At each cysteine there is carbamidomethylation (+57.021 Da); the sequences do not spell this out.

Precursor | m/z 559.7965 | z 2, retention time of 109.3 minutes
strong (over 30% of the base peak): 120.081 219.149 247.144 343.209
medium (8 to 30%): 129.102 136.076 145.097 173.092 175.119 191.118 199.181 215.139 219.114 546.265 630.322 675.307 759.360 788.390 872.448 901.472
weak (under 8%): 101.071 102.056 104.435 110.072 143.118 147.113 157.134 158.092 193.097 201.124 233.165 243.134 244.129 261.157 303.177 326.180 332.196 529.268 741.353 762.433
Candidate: VFLETADPAR
Match probability: 0.99
Close rivals: -
Theoretical neutral mass: 1117.5768 Da
Explained intensity: 63%
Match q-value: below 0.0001
Source protein: Sugar-specific transcriptional regulator, TrmB family (L490_3376, A0ABR4RF84)
Protein's organism: Bordetella bronchiseptica
Order taken from the database: V1-F2, A6-D7, P8-A9
Interpreted peaks:
m/z 102.056: imm. E
m/z 120.081: imm. F
m/z 145.097: int(TA-CO)
m/z 158.092: y1-NH3
m/z 173.092: int(TA)
m/z 175.119: y1
m/z 215.139: int(LE-CO)
m/z 219.149: a2
m/z 243.134: int(LE)
m/z 247.144: b2
m/z 326.180: y3-NH3
m/z 343.209: y3
m/z 529.268: y5
m/z 630.322: y6
m/z 741.353: y7-H2O
m/z 759.360: y7
m/z 872.448: y8
Likely also present: FALIENEQR (2+, m/z 560.29): b2 219.114, y2 303.177, b3 332.196, y4 546.265, y5 675.307, y6 788.390, y7 901.472

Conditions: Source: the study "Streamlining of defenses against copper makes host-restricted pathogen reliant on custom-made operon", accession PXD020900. Source organism: Bordetella bronchiseptica. Sample conditions: material: cells; medium: Stainer-Scholte medium. The proteins had been digested by trypsin. The data come from Q Exactive.